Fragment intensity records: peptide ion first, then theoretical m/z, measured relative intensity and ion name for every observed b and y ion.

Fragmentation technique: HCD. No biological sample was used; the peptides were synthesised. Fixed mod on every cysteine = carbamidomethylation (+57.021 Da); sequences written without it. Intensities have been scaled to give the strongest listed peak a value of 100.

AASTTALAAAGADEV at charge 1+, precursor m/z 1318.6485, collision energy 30
432.209 (int. 13) "b5"
503.246 (int. 52) "b6"
561.251 (int. 23) "y6"
616.330 (int. 91) "b7"
687.367 (int. 100) "b8"
703.326 (int. 17) "y8"
758.404 (int. 71) "b9"
829.441 (int. 26) "b10"

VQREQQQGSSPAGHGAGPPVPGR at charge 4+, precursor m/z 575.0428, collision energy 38
175.119 (int. 18) "y1"
228.134 (int. 14) "b2"
232.140 (int. 5) "y2"
311.687 (int. 11) "y6^2+"
321.172 (int. 13) "b5^2+"
329.193 (int. 94) "y3"
384.235 (int. 9) "b3"
385.201 (int. 18) "b6^2+"
428.262 (int. 6) "y4"
449.230 (int. 6) "b7^2+"
472.757 (int. 26) "y10^2+"
477.741 (int. 3) "b8^2+"
501.267 (int. 15) "y11^2+"
513.278 (int. 13) "b4"
525.314 (int. 37) "y5"
536.786 (int. 11) "y12^2+"
585.312 (int. 66) "y13^2+"
622.367 (int. 42) "y6"
628.828 (int. 16) "y14^2+"
641.337 (int. 42) "b5"
672.344 (int. 5) "y15^2+"
679.389 (int. 49) "y7"
690.679 (int. 7) "y21^3+"
700.855 (int. 29) "y16^2+"
750.426 (int. 29) "y8"
769.395 (int. 28) "b6"
807.447 (int. 100) "y9"
838.398 (int. 6) "b17^2+"
944.506 (int. 13) "y10"
954.475 (int. 7) "b8"
1001.528 (int. 15) "y11"
1072.565 (int. 12) "y12"
1169.617 (int. 10) "y13"

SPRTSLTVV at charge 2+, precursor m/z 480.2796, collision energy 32
118.086 (int. 25) "y1"
217.155 (int. 23) "y2"
265.140 (int. 1) "b5^2+"
321.682 (int. 1) "b6^2+"
341.193 (int. 3) "b3"
372.206 (int. 7) "b7^2+"
421.740 (int. 2) "b8^2+"
442.241 (int. 2) "b4"
529.273 (int. 10) "b5"
642.357 (int. 27) "b6"
743.405 (int. 100) "b7"
842.473 (int. 35) "b8"

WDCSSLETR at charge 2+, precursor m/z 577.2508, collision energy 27
175.119 (int. 9) "y1"
276.167 (int. 34) "y2"
302.114 (int. 37) "b2"
405.209 (int. 29) "y3"
426.698 (int. 15) "y7^2+"
462.144 (int. 11) "b3"
518.293 (int. 18) "y4"
605.325 (int. 32) "y5"
692.357 (int. 51) "y6"
852.388 (int. 100) "y7"
878.335 (int. 2) "b7"
967.415 (int. 77) "y8"

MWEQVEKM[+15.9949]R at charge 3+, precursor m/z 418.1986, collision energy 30
175.119 (int. 25) "y1"
225.628 (int. 4) "y3^2+"
318.127 (int. 16) "b2"
322.154 (int. 15) "y2"
339.684 (int. 6) "y5^2+"
403.713 (int. 21) "y6^2+"
447.170 (int. 2) "b3"
450.249 (int. 27) "y3"
468.234 (int. 57) "y7^2+"
561.274 (int. 100) "y8^2+"
579.292 (int. 46) "y4"
678.360 (int. 42) "y5"
806.419 (int. 39) "y6"
935.461 (int. 21) "y7"

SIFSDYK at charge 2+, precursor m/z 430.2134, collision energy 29
147.113 (int. 12) "y1"
201.123 (int. 22) "b2"
310.176 (int. 53) "y2"
330.155 (int. 1) "y5^2+"
348.192 (int. 1) "b3"
425.203 (int. 11) "y3"
512.235 (int. 20) "y4"
659.304 (int. 100) "y5"
772.388 (int. 1) "y6"

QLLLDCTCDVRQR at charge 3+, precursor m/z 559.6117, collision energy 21
242.150 (int. 9) "b2"
279.677 (int. 5) "y4^2+"
355.234 (int. 4) "b3"
467.730 (int. 6) "y7^2+"
547.745 (int. 26) "y8^2+"
605.259 (int. 100) "y9^2+"
661.801 (int. 61) "y10^2+"
718.343 (int. 57) "y11^2+"
774.885 (int. 6) "y12^2+"

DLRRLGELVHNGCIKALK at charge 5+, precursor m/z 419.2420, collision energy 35
147.113 (int. 75) "y1"
166.121 (int. 2) "y3^2+"
229.118 (int. 4) "b2"
230.168 (int. 2) "y4^2+"
260.197 (int. 30) "y2"
271.164 (int. 5) "b4^2+"
286.710 (int. 3) "y5^2+"
331.234 (int. 38) "y3"
347.527 (int. 19) "y9^3+"
356.217 (int. 4) "b6^2+"
366.725 (int. 4) "y6^2+"
380.550 (int. 2) "y10^3+"
385.219 (int. 1) "b3"
395.236 (int. 14) "y7^2+"
397.232 (int. 21) "b10^3+"
418.245 (int. 1) "y11^3+"
420.738 (int. 100) "b7^2+"
435.246 (int. 32) "b11^3+"
452.258 (int. 20) "y8^2+"
454.253 (int. 57) "b12^3+"
459.329 (int. 16) "y4"
477.280 (int. 83) "b8^2+"
480.266 (int. 10) "y13^3+"
507.597 (int. 17) "b13^3+"
520.787 (int. 15) "y9^2+"
526.814 (int. 67) "b9^2+"
545.291 (int. 2) "b14^3+"
570.321 (int. 3) "y10^2+"
572.413 (int. 5) "y5"
587.990 (int. 2) "b15^3+"
595.344 (int. 25) "b10^2+"
611.669 (int. 6) "b16^3+"
649.363 (int. 2) "b17^3+"
652.365 (int. 5) "b11^2+"
680.876 (int. 8) "b12^2+"
732.444 (int. 3) "y6"
760.891 (int. 6) "b13^2+"
789.465 (int. 3) "y7"
817.433 (int. 4) "b14^2+"
840.469 (int. 1) "b7"
903.508 (int. 2) "y8"
953.553 (int. 2) "b8"

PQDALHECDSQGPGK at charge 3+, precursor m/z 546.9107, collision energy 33
147.113 (int. 71) "y1"
204.134 (int. 18) "y2"
226.119 (int. 56) "b2"
301.187 (int. 49) "y3"
331.666 (int. 46) "b6^2+"
358.208 (int. 56) "y4"
412.183 (int. 26) "b4"
525.267 (int. 53) "b5"
557.733 (int. 57) "y10^2+"
573.299 (int. 34) "y6"
649.793 (int. 20) "y12^2+"
662.326 (int. 27) "b6"
688.326 (int. 20) "y7"
707.307 (int. 100) "y13^2+"
771.336 (int. 69) "y14^2+"
848.357 (int. 54) "y8"
977.399 (int. 47) "y9"
1114.458 (int. 20) "y10"

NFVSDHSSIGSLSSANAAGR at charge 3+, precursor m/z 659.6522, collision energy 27
175.119 (int. 3) "y1"
232.140 (int. 5) "y2"
262.119 (int. 21) "b2"
303.178 (int. 11) "y3"
361.187 (int. 10) "b3"
367.183 (int. 5) "y8^2+"
374.215 (int. 10) "y4"
423.725 (int. 4) "y9^2+"
488.258 (int. 29) "y5"
494.230 (int. 2) "b9^2+"
495.752 (int. 2) "y11^2+"
522.741 (int. 2) "b10^2+"
559.295 (int. 31) "y6"
566.257 (int. 8) "b11^2+"
622.799 (int. 3) "b12^2+"
646.327 (int. 51) "y7"
666.315 (int. 4) "b13^2+"
700.305 (int. 2) "b6"
707.855 (int. 3) "y15^2+"
733.359 (int. 100) "y8"
745.350 (int. 2) "b15^2+"
765.369 (int. 2) "y16^2+"
808.885 (int. 10) "y17^2+"
837.890 (int. 3) "b17^2+"
846.443 (int. 7) "y9"
858.419 (int. 20) "y18^2+"
873.408 (int. 2) "b18^2+"
874.369 (int. 7) "b8"
933.475 (int. 5) "y10"
987.453 (int. 9) "b9"
990.496 (int. 14) "y11"
1044.474 (int. 10) "b10"
1131.506 (int. 18) "b11"
1190.612 (int. 2) "y13"
1244.591 (int. 4) "b12"
1277.644 (int. 2) "y14"

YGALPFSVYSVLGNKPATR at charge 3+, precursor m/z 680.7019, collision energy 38
175.119 (int. 10) "y1"
221.092 (int. 100) "b2"
276.167 (int. 2) "y2"
292.129 (int. 77) "b3"
347.204 (int. 1) "y3"
405.213 (int. 1) "b4"
428.754 (int. 3) "y8^2+"
444.257 (int. 24) "y4"
478.288 (int. 1) "y9^2+"
502.266 (int. 1) "b5"
521.804 (int. 3) "y10^2+"
572.352 (int. 5) "y5"
603.336 (int. 6) "y11^2+"
652.870 (int. 2) "y12^2+"
686.394 (int. 6) "y6"
696.386 (int. 6) "y13^2+"
743.416 (int. 32) "y7"
769.920 (int. 3) "y14^2+"
818.446 (int. 7) "y15^2+"
856.500 (int. 28) "y8"
874.988 (int. 1) "y16^2+"
955.568 (int. 10) "y9"
1042.600 (int. 24) "y10"
1205.664 (int. 24) "y11"
1304.732 (int. 4) "y12"
1391.764 (int. 10) "y13"
1538.833 (int. 2) "y14"

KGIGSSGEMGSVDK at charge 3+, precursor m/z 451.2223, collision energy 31
147.113 (int. 14) "y1"
186.124 (int. 2) "b2"
224.624 (int. 1) "y4^2+"
262.140 (int. 30) "y2"
299.208 (int. 5) "b3"
318.655 (int. 5) "y6^2+"
356.229 (int. 5) "b4"
361.208 (int. 13) "y3"
443.261 (int. 8) "b5"
448.240 (int. 16) "y4"
505.262 (int. 100) "y5"
530.293 (int. 9) "b6"
587.315 (int. 30) "b7"
603.277 (int. 3) "b13^2+"
636.302 (int. 46) "y6"
716.357 (int. 69) "b8"
765.345 (int. 5) "y7"
822.366 (int. 4) "y8"
904.419 (int. 1) "b10"
1090.520 (int. 1) "b12"

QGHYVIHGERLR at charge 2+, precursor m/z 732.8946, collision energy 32
175.119 (int. 84) "y1"
288.203 (int. 33) "y2"
323.146 (int. 84) "b3"
444.304 (int. 46) "y3"
486.210 (int. 48) "b4"
571.825 (int. 30) "y9^2+"
585.278 (int. 65) "b5"
630.368 (int. 43) "y5"
640.355 (int. 100) "y10^2+"
645.839 (int. 24) "b11^2+"
668.865 (int. 38) "y11^2+"
698.362 (int. 40) "b6"
767.427 (int. 64) "y6"
835.421 (int. 19) "b7"
880.511 (int. 60) "y7"
892.442 (int. 7) "b8"
979.580 (int. 45) "y8"
1021.485 (int. 13) "b9"
1142.643 (int. 34) "y9"
1177.586 (int. 10) "b10"
1290.670 (int. 29) "b11"

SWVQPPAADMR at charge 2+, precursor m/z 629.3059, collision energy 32
175.119 (int. 4) "y1"
274.119 (int. 67) "b2"
306.159 (int. 26) "y2"
330.660 (int. 6) "y6^2+"
373.187 (int. 13) "b3"
379.187 (int. 21) "y7^2+"
421.186 (int. 2) "y3"
492.223 (int. 1) "y4"
501.246 (int. 1) "b4"
563.261 (int. 3) "y5"
660.313 (int. 15) "y6"
757.366 (int. 100) "y7"
885.425 (int. 12) "y8"
984.493 (int. 11) "y9"